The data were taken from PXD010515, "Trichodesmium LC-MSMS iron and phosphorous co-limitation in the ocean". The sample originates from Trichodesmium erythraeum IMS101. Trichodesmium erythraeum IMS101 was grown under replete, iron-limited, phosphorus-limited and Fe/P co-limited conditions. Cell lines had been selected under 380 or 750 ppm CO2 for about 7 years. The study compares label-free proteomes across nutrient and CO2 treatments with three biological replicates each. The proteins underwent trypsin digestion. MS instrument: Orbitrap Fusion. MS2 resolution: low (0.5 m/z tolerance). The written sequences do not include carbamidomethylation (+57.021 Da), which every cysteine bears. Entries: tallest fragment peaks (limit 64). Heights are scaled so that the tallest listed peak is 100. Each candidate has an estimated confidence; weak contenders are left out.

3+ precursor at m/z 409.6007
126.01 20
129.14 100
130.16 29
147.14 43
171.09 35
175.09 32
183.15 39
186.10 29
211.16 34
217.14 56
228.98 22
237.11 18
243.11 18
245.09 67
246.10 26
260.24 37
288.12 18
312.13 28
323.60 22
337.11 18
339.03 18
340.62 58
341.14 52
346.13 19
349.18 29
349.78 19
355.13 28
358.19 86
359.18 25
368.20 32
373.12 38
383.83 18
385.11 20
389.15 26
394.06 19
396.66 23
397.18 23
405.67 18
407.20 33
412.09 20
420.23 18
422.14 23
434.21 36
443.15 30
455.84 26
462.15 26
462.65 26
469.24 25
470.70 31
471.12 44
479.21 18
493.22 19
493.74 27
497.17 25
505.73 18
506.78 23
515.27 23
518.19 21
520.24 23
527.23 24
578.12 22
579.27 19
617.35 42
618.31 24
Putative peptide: IGKPITPFLLK (high, 99%)
Molecular formula: C61H103N13O13 | Backbone bonds with an ion: 6 of 10 | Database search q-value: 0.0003 | Source protein: PBS lyase HEAT-like repeat (Tery_0987, Q117F7) | Position in protein: 63-73 | Taxon: Trichodesmium erythraeum | Measured neutral mass: 1225.780 Da | Residues the ladder does not order: I1-G2, K3-T6
Ions assigned: 147.14 = y1, 617.35 = y5, 373.12 = y3, 260.24 = y2, 171.09 = b2, 520.24 = y4, 243.11 = y2-NH3